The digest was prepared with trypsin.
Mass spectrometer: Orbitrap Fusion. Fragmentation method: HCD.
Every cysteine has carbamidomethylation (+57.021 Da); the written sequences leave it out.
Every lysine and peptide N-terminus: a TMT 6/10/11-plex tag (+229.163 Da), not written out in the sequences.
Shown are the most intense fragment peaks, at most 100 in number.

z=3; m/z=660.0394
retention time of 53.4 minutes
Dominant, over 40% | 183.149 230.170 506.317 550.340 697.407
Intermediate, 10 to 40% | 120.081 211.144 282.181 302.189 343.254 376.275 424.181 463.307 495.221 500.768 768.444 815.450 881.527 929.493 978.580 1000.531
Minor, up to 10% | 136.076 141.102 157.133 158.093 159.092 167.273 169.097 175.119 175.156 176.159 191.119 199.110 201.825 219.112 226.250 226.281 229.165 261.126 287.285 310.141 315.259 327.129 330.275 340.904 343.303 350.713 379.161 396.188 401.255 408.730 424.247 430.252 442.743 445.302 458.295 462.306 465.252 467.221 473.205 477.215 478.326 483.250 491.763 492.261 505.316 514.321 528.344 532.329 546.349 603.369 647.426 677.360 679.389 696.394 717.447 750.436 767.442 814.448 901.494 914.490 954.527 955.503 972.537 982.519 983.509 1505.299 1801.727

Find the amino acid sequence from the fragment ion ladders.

With m/z 660.0394 and charge 3+, the precursor has a neutral mass of 1977.096 Da.

y ions: C-terminus first, starting mass water plus a proton (19.018):
y1 376.275: +357.257 = K(+229.16)
y2 463.307: +87.032 = S
y3 550.340: +87.033 = S
y4 697.407: +147.067 = F
y5 768.444: +71.037 = A
y6 881.527: +113.083 = L/I
y7 978.580: +97.053 = P
Going from the last y ion to the whole peptide (MH+): 999.52 = residues left unassigned

Starting from a proton (1.007), the b series reads from the N-terminus:
b1 343.254: +342.247 = L/I with the terminal +229.16
b2 506.317: +163.063 = Y
b3 603.369: +97.052 = P
b5 815.450: +212.081 = perhaps D + P (order unknown)
b6 929.493: +114.043 = N
b7 1000.531: +71.038 = A

Combined: LYP<gap 212.081>NAPLAFSSK. These steps give only the mass of each gap. Read L as L or I.

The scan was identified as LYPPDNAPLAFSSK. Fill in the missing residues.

212.081: PD, 212.080 by calculation
Whole peptide: calculated 1977.098 Da, measured 1977.096.

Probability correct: 0.99
Assignments:
Imm-F 120.08
Imm-Y 136.08
int(AP-CO) 141.10
int(AP) 169.10
int(PL-CO) 183.15
int(AF-CO) 191.12
int(PL) 211.14
int(AF) 219.11
whole tag 230.17
int(APL) 282.18
int(PPD) 310.14
a1 315.26
int(PDN) 327.13
b1 343.25
y1 376.28
int(PPDN) 424.18
y2 463.31
int(YPPD) 473.21
a2 478.33
int(PPDNA) 495.22
b2 506.32
y3-H2O 532.33
y3 550.34
b3 603.37
y4 697.41
y5-H2O 750.44
y5 768.44
b5 815.45
y6 881.53
a6 901.49
b6 929.49
a7 972.54
y7 978.58
b7-H2O 982.52
b7-NH3 983.51
b7 1000.53